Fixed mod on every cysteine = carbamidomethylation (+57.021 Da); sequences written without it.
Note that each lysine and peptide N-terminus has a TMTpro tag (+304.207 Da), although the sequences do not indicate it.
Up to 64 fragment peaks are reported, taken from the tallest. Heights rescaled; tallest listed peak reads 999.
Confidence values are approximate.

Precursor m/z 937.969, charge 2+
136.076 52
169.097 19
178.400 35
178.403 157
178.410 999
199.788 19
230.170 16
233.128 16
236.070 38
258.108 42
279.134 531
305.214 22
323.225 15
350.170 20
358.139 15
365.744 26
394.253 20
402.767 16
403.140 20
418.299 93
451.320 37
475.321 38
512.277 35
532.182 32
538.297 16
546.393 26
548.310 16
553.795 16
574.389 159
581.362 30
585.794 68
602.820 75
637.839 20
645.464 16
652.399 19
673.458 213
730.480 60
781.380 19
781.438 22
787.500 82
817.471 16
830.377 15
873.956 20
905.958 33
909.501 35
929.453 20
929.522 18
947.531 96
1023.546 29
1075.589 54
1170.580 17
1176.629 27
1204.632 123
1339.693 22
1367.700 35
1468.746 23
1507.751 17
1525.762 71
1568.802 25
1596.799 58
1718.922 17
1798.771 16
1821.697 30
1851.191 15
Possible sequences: {"IGVVGGCQEYTGAPY": "99%"}
PTMs: only the fixed ones
Formula: C77[13C]7H128N18[15N]2O26S
Theoretical neutral mass: 1873.9205 Da
Matched intensity: 50%
Source protein: ATP-dependent (S)-NAD(P)H-hydrate dehydratase (NAXD, Q8IW45)
Organism: Homo sapiens
Observed mass: 1873.923 Da
Cleavage: one end was not made by the enzyme
Residues the ladder does not order: P14-Y15
Fragment ions:
  136.076 Imm-Y
  169.097 internal AP
  258.108 internal QE
  279.134 y2
  305.214 tag ion
  350.170 y3
  403.140 internal GGCQ
  418.299 b1
  475.321 b2
  546.393 a3
  574.389 b3
  645.464 a4
  673.458 b4
  730.480 b5
  787.500 b6
  929.453 precursor-NH3++
  929.522 b7-H2O
  947.531 b7
  1075.589 b8
  1176.629 a9
  1204.632 b9
  1339.693 a10
  1367.700 b10
  1468.746 b11
  1507.751 b12-H2O
  1525.762 b12
  1568.802 a13
  1596.799 b13

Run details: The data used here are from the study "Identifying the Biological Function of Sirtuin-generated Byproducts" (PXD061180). The analysed material came from Homo sapiens. The sample was digested using trypsin. Acquisition: HCD on Orbitrap Fusion Lumos.